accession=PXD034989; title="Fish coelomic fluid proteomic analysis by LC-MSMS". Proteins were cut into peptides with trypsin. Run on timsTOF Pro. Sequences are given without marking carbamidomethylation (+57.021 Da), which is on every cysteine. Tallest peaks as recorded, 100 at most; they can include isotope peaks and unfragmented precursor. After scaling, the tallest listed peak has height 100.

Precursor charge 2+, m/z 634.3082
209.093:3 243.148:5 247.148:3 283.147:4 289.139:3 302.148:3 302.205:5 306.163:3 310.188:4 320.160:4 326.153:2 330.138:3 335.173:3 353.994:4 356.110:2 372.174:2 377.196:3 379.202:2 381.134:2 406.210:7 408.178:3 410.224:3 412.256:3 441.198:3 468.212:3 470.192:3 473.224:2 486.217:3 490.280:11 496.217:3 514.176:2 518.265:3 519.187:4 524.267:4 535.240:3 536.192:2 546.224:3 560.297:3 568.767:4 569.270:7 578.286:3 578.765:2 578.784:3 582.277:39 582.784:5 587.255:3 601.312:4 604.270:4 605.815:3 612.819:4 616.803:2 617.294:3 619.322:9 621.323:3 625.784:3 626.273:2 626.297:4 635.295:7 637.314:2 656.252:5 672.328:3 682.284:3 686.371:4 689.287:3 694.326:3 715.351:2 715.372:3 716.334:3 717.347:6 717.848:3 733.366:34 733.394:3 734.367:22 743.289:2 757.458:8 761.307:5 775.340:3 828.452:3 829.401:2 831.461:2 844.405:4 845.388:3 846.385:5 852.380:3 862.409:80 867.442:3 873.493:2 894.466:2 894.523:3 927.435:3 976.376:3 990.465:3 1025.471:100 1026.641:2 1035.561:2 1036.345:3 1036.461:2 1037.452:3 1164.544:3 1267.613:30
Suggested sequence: NKYENELAMR
ID confidence: high
Modified residues: none
Precursor mass error: -0.6 ppm
Matched intensity: 54%
Backbone bonds with an ion: 7 of 9
Order not fixed by the main ion series: N1-K2, M9-R10
Annotation:
306.163  y2
377.196  y3
490.280  y4
619.322  y5
733.366  y6
862.409  y7
1025.471  y8
243.148  b2
406.210  b3
601.312  y5-H2O
715.351  y6-H2O
716.334  y6-NH3
844.405  y7-H2O
845.388  y7-NH3
568.767  y9-NH3 2+
761.307  b6-NH3
473.224  b8-NH3 2+
1267.613  precursor
486.217  internal ENEL
734.367  y6 isotope